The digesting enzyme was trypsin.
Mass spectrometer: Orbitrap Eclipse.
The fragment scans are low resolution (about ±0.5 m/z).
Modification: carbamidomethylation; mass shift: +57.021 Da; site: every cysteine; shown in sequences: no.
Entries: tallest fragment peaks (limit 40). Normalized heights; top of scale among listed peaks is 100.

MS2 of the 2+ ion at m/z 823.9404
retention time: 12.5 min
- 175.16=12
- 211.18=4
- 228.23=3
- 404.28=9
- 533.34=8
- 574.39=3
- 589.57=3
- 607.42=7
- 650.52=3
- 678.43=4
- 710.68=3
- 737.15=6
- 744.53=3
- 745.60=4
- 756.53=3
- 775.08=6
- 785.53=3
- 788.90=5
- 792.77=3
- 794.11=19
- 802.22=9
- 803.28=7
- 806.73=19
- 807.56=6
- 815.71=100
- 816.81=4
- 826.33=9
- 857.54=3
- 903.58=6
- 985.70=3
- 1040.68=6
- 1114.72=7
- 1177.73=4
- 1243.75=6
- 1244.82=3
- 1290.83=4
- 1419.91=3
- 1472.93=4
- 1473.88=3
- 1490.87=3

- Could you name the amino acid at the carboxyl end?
  Arginine, written R.

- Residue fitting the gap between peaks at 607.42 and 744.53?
  The gap is 137.11, which matches histidine (H), residue mass 137.06.

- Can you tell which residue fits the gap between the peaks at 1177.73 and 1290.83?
  The match is leucine or isoleucine (L/I): gap 113.10, residue mass 113.08.

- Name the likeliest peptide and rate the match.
  AREIHHLKEETQR
Confidence: very high, 99%

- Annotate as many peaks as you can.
  175.16: y1, 211.18: b2-17, 228.23: b2, 404.28: y3, 533.34: y4, 607.42: b5, 710.68: y11(2+), 744.53: b6, 857.54: b7, 903.58: y7, 985.70: b8, 1040.68: y8, 1114.72: b9, 1177.73: y9, 1243.75: b10, 1244.82: b10 isotope, 1290.83: y10, 1419.91: y11, 1472.93: b12, 1473.88: b12 isotope

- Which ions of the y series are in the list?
  y1, y3, y4, y7, y8, y9, y10 and y11.